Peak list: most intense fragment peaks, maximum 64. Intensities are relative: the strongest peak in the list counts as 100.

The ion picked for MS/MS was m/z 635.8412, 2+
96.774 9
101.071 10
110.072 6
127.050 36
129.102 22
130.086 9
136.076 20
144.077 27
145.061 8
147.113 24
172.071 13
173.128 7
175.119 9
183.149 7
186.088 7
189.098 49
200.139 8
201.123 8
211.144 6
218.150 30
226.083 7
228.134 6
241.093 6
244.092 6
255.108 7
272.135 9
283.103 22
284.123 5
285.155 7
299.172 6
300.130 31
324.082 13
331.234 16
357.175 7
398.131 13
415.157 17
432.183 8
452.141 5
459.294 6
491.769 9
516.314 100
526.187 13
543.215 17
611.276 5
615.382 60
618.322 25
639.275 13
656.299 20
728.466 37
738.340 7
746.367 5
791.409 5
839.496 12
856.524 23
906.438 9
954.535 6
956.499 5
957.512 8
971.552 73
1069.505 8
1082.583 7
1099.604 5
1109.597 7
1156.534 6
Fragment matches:
ion	m/z
y1 +K	147.113
y2 +A	218.150
y3 +I	331.234
y4 +Q	459.294
y5 +G	516.314
y6 +V	615.382
y7 +L	728.466
y8 +Q	856.524
y9 +D	971.552
y10 +Q	1099.604
b1 +[Carbamidomethyl]-N	172.071
b2 +Q	300.130
b3 +D	415.157
b4 +Q	543.215
b5 +L	656.299
y1-H2O	129.102
y1-NH3	130.086
y2-H2O	200.139
y2-NH3	201.123
y8-NH3	839.496
y10-NH3	1082.583
b2-NH3	283.103
b3-NH3	398.131
b4-NH3	526.187
b5-NH3	639.275
b6-NH3	738.340
a1	144.077
a2	272.135
int. GQ	186.088
int. QD	244.092
int. VGQ	285.155
int. GQI	299.172
int. DQL	357.175
imm. Q	101.071
Best candidate: [Carbamidomethyl]-NQDQLVGQIAK [0.60]

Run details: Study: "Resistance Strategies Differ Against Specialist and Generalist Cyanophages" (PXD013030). Enzyme used for proteolysis: trypsin. MS2 spectra: HCD, acquired on Q Exactive.